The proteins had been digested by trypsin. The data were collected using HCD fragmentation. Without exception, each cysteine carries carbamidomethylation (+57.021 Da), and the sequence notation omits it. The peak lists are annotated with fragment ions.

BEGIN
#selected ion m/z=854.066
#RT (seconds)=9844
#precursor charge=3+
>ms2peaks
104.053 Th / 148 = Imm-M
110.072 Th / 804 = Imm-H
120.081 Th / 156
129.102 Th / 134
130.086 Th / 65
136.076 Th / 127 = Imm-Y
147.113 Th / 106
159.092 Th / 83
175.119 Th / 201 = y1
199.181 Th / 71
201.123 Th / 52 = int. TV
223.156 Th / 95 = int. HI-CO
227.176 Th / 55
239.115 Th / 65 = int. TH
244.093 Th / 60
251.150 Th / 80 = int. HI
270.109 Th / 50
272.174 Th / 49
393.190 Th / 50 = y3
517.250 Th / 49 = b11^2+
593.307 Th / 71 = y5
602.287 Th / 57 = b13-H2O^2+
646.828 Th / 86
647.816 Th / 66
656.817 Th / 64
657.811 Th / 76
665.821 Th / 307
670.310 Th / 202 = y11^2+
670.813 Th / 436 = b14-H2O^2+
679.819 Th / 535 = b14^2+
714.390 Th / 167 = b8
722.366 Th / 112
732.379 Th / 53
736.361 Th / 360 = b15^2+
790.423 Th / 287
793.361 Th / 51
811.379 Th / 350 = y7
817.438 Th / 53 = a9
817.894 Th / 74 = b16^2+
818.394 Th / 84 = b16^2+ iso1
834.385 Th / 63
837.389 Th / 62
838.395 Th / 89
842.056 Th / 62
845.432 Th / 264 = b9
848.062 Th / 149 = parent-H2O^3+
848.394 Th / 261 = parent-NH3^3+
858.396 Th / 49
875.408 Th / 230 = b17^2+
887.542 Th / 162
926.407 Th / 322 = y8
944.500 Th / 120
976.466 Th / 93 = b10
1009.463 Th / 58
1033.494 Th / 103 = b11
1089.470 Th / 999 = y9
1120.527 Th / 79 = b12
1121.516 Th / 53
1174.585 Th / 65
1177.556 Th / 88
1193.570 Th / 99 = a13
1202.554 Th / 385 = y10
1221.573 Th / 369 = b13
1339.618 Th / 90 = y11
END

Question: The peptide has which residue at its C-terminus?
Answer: That is arginine (R).

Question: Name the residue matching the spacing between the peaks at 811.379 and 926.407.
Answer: The step is 115.028; aspartate (D) has residue mass 115.027 and matches it.

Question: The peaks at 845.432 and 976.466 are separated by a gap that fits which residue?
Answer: That is a gap of 131.034, so it matches methionine (M) (residue mass 131.040).

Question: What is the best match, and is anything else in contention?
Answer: RTATVGGAMMGSTHIYDMSTVMSR
Est. probability: 0.99
Next best: -